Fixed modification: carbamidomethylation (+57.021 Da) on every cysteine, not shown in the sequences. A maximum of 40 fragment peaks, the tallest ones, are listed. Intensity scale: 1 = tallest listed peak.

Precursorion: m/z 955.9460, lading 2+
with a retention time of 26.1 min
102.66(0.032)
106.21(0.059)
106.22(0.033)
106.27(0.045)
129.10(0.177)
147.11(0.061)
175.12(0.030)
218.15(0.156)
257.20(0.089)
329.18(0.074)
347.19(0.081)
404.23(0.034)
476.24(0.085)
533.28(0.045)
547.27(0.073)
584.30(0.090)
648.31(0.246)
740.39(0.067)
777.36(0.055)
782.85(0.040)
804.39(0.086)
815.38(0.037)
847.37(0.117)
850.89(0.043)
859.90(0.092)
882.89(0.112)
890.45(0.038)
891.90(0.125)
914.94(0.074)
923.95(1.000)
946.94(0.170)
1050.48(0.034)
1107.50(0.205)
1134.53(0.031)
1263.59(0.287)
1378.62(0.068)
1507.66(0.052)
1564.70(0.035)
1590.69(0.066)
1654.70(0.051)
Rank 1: KKM[+15.9949]EDGVGCLETAEEAK, 99%
Molecular formula: C77H131N21O31S2
Calculated monoisotopic mass: 1909.8761 Da
Mass error: +0.7 ppm
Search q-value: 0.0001
Neutral mass: 1909.877 Da
Order not fixed by the main ion series: G6-V7, E11-T12
Interpreted peaks:
m/z 923.95: precursor-CH4SO(2+)
m/z 648.31: b5
m/z 1107.50: y10
m/z 129.10: y1-H2O
m/z 946.94: precursor-H2O(2+)
m/z 218.15: y2
m/z 891.90: y16(2+)
m/z 847.37: b15(2+)
m/z 882.89: b16(2+)
m/z 859.90: y16-CH4SO(2+)
m/z 584.30: b5-CH4SO
m/z 257.20: b2
m/z 804.39: b7
m/z 476.24: y4
m/z 347.19: y3
m/z 329.18: y3-H2O
m/z 547.27: y5
m/z 1378.62: y13
m/z 740.39: b7-CH4SO
m/z 1590.69: y15-CH4SO
m/z 147.11: y1
m/z 777.36: y7
m/z 1507.66: y14
m/z 1654.70: y15
m/z 533.28: b4
m/z 782.85: b14(2+)
m/z 890.45: y8
m/z 1564.70: b14
m/z 1050.48: y9
m/z 404.23: b3
m/z 1134.53: b10

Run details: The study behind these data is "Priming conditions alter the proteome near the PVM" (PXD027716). The sample material stems from Mus musculus. Conditions of this sample: strain: T. gondii ME49 expressing GFP and luciferase; material: bone marrow-derived dendritic cells; treatment: Toxoplasma gondii infection; time: 2 h post-infection. The protease used was trypsin. Note that the data were acquired on Q Exactive HF with HCD fragmentation.